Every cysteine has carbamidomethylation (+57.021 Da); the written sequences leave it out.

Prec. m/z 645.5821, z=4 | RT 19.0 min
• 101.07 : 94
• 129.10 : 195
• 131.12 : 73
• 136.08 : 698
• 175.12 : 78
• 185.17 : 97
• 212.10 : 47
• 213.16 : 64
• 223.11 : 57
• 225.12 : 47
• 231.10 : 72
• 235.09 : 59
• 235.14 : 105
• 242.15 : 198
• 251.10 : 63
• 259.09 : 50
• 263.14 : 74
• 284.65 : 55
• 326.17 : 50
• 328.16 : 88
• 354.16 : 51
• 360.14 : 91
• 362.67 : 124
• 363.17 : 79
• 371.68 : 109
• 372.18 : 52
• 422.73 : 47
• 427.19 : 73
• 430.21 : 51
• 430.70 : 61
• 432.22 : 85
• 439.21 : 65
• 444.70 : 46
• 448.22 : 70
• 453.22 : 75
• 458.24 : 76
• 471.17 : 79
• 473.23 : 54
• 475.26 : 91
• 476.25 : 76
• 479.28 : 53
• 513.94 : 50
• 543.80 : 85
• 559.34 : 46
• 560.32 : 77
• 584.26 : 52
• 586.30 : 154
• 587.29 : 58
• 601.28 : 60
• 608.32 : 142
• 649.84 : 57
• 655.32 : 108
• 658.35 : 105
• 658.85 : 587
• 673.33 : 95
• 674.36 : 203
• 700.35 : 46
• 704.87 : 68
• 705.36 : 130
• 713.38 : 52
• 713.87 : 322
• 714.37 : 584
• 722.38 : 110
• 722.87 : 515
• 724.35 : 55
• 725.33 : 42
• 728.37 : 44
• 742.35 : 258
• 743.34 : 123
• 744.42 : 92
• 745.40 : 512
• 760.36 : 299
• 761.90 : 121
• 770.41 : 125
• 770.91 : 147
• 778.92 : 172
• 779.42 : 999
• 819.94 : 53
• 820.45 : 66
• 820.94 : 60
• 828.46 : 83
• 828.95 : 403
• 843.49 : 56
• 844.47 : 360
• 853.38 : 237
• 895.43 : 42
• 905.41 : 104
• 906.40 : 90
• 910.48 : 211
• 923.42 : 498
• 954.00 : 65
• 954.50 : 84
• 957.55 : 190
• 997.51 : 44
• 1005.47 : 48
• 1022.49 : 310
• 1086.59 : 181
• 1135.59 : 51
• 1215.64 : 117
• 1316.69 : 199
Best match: KQGGSQSSYVLQTEELVANKQQ(deam)R 60% or KQGGSQSSYVLQTEELVANKQ(deam)QR 40%
Positional isomers that this scan does not fully resolve.
From protein: Semenogelin-1 (SEMG1, P04279)
Position in protein: 186-208
Measured neutral mass: 2578.299 Da
Assigned peaks under the best match:
* 175.12 = y1
* 432.22 = y3
* 560.32 = y4
* 674.36 = y5
* 745.40 = y6
* 844.47 = y7
* 422.73 = y7(2+)
* 957.55 = y8
* 479.28 = y8(2+)
* 1086.59 = y9
* 543.80 = y9(2+)
* 1215.64 = y10
* 608.32 = y10(2+)
* 1316.69 = y11
* 658.85 = y11(2+)
* 722.87 = y12(2+)
* 779.42 = y13(2+)
* 828.95 = y14(2+)
* 910.48 = y15(2+)
* 954.00 = y16(2+)
* 997.51 = y17(2+)
* 458.24 = b5
* 586.30 = b6
* 673.33 = b7
* 760.36 = b8
* 923.42 = b9
* 1022.49 = b10
* 1135.59 = b11
* 728.37 = y6-17
* 649.84 = y11-18(2+)
* 713.87 = y12-18(2+)
* 714.37 = y12-17(2+)
* 770.41 = y13-18(2+)
* 770.91 = y13-17(2+)
* 819.94 = y14-18(2+)
* 284.65 = b6-18(2+)
* 655.32 = b7-18
* 328.16 = b7-18(2+)
* 742.35 = b8-18
* 371.68 = b8-18(2+)
* 905.41 = b9-18
* 906.40 = b9-17
* 1005.47 = b10-17
* 895.43 = a9
* 185.17 = internal-VL-28
* 213.16 = internal-VL
* 223.11 = internal-SY-28
* 231.10 = internal-TE
* 235.14 = internal-YV-28
* 242.15 = internal-LQ
* 251.10 = internal-SY
* 259.09 = internal-EE
* 263.14 = internal-YV
* 360.14 = internal-TEE
* 372.18 = internal-EEL
* 473.23 = internal-TEEL
* 101.07 = Imm-Q
* 136.08 = Imm-Y
* 820.45 = y14-18(2+) iso1
* 954.50 = y16(2+) iso1

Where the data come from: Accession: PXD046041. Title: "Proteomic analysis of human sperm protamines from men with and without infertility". The sample is from Homo sapiens. Experimental condition: material: sperm; extract: acid-extracted protamines, gel bands of protamine 1 and 2. Cleavage enzyme: trypsin. The mass spectrometer was Orbitrap Fusion Lumos.